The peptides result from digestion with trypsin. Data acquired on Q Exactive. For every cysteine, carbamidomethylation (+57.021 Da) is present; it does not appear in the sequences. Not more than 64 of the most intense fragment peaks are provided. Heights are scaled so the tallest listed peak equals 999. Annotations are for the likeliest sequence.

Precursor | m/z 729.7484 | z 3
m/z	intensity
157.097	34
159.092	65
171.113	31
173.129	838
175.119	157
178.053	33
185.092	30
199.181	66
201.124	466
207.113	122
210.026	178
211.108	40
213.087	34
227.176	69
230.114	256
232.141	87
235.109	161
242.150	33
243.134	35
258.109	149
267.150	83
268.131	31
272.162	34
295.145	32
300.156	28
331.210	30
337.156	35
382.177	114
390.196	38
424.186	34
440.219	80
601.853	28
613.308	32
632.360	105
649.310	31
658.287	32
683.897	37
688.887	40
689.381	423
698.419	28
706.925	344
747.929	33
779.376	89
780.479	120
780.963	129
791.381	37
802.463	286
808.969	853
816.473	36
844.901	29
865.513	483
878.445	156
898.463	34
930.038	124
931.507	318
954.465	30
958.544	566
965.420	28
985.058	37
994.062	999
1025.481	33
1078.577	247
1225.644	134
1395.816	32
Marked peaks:
y1+ +R	175.119
y2+ +G	232.141
y11++	601.853
y13++ +PL	706.925
y15++ +GF	808.969
y16++ +L	865.513
y17++ +E	930.038
y18++ +G	958.544
y19++ +A	994.062
b2+ +TV	201.124
b3+ +A	272.162
y13-NH3+	1395.816
y19-H2O++	985.058
b5-H2O+	440.219
a2+	173.129
int PS-CO	157.097
int VA	171.113
int PS	185.092
int EL	243.134
int AGE	258.109
int GEL	300.156
Assignment: TVAGELGFPLVVRPSYVLGGR
Confidence: high
Mods: none; Formula: C101H163N27O27; Mass error: +1.0 ppm; Share of listed intensity explained: 58%; Bond coverage: 9 of 20; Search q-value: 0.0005; Measured neutral mass: 2186.223 Da; Residues whose order the peaks leave open: T1-V2, G7-F8, P9-L10, V11-G19